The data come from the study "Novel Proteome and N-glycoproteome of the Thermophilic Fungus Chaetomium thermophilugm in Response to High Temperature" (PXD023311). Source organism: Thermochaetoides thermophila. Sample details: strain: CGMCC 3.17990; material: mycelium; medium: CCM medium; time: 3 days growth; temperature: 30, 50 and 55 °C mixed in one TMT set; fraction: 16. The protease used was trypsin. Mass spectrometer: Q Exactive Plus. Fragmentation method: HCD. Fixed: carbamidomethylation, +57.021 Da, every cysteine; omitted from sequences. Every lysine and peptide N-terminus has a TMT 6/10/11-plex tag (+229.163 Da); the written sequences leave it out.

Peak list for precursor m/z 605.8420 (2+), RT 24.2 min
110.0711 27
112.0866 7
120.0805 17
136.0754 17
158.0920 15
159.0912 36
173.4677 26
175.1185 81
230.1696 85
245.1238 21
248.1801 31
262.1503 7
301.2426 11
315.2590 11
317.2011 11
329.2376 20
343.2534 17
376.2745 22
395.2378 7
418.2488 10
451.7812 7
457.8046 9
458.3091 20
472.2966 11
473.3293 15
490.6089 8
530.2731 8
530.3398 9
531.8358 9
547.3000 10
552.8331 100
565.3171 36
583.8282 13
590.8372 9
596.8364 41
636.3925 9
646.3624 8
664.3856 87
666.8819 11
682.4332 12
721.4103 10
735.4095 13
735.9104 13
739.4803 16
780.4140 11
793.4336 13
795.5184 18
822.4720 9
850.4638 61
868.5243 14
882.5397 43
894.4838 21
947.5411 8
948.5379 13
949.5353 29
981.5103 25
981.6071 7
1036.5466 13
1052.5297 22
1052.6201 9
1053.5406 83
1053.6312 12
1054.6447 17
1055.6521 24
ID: STFVWVSR
Confidence: 99%
Modified residues: only the fixed ones; Chemical formula: C54[13C]4H88N13[15N]O14; Theoretical neutral mass: 1209.6709 Da; Error: -1.2 ppm; Protein: Glucanase (CTHT_0042000, G0SAE6); Location: 78-85; Taxon: Chaetomium thermophilum; Cleavage: one end was not made by the enzyme; Order not fixed by the main ion series: none
Marked peaks:
110.0711 27 none
112.0866 7 Imm-R-NH3
120.0805 17 Imm-F
136.0754 17 none
158.0920 15 y1-NH3
159.0912 36 Imm-W
173.4677 26 none
175.1185 81 y1
230.1696 85 tag ion
245.1238 21 y2-NH3
248.1801 31 none
262.1503 7 y2
301.2426 11 none
315.2590 11 none
317.2011 11 b1
329.2376 20 none
343.2534 17 none
376.2745 22 none
395.2378 7 none
418.2488 10 b2
451.7812 7 none
457.8046 9 none
458.3091 20 none
472.2966 11 none
473.3293 15 none
490.6089 8 none
530.2731 8 y4-NH3
530.3398 9 none
531.8358 9 none
547.3000 10 y4
552.8331 100 none
565.3171 36 b3
583.8282 13 none
590.8372 9 none
596.8364 41 precursor-H2O 2+
636.3925 9 a4
646.3624 8 y5
664.3856 87 b4
666.8819 11 none
682.4332 12 none
721.4103 10 none
735.4095 13 none
735.9104 13 none
739.4803 16 none
780.4140 11 none
793.4336 13 y6
795.5184 18 none
822.4720 9 a5
850.4638 61 b5
868.5243 14 none
882.5397 43 none
894.4838 21 y7
947.5411 8 none
948.5379 13 none
949.5353 29 b6
981.5103 25 none
981.6071 7 none
1036.5466 13 none
1052.5297 22 none
1052.6201 9 none
1053.5406 83 none
1053.6312 12 none
1054.6447 17 none
1055.6521 24 none